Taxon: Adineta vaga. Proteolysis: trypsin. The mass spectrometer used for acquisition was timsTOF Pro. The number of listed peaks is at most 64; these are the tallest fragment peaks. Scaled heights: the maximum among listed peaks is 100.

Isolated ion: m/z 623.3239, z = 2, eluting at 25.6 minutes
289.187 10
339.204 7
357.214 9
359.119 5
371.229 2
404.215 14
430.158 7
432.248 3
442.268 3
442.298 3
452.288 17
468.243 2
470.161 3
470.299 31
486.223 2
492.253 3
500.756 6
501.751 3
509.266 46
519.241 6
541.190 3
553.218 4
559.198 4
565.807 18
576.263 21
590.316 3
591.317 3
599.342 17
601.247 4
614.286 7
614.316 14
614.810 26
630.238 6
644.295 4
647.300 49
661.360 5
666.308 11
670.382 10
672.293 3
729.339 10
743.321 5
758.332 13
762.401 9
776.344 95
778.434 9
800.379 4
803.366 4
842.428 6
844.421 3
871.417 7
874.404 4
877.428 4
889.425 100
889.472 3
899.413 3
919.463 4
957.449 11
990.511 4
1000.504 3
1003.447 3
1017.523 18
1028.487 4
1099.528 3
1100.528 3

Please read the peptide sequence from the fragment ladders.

Given a precursor m/z of 623.3239 and a charge of 2+, the neutral mass equals 1244.633 Da.

For the y series, read from the C-terminus and start from water plus a proton (19.018):
y? 289.187: +270.169 = a gap that this step does not resolve
y? 404.215: +115.028 = D
y? 519.241: +115.026 = D
y? 576.263: +57.022 = G
y? 647.300: +71.037 = A
y? 776.344: +129.044 = E
y? 889.425: +113.081 = L/I
y? 1017.523: +128.098 = K
Last y -> MH+ (whole peptide): 228.12 = tentatively D + L/I, or E + V, order unknown

With a proton (1.007) as the starting point, the b ladder from the N-terminus reads:
b? 357.214: +356.207 = a gap that this step does not resolve
b? 470.299: +113.085 = L/I
b? 599.342: +129.043 = E
b? 670.382: +71.040 = A
b? 842.428: +172.046 = tentatively D + G, order unknown
b? 957.449: +115.021 = D
b? 1028.487: +71.038 = A
b? 1099.528: +71.041 = A
The whole peptide (MH+ - H2O) lies 128.10 above the last b ion, matching K

Reading, N- to C-terminus: {228.12}KLEAGDDAAK (unresolved stretches are given as masses). Leu and Ile weigh the same, so both are written L.

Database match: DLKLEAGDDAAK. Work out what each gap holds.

228.12: DL, 228.111 by calculation
Total: 1244.625 Da calculated, 1244.633 Da from the precursor.

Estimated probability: 0.99
Fragment assignments: y3 = 289.187, b3-H2O = 339.204, b3 = 357.214, AGDD internal = 359.119, KLE internal = 371.229, y4 = 404.215, KLEA internal = 442.268, b4-H2O = 452.288, b4 = 470.299, y10-NH3++ = 500.756, y10++ = 509.266, y5 = 519.241, y11++ = 565.807, y6 = 576.263, b5 = 599.342, parent-H2O++ = 614.316, parent-NH3++ = 614.810, y7 = 647.300, b6 = 670.382, y8-H2O = 758.332, y8 = 776.344, b8 = 842.428, y9-H2O = 871.417, y9 = 889.425, b9 = 957.449, y10-NH3 = 1000.504, y10 = 1017.523, b10 = 1028.487, b11 = 1099.528, b11 M+1 = 1100.528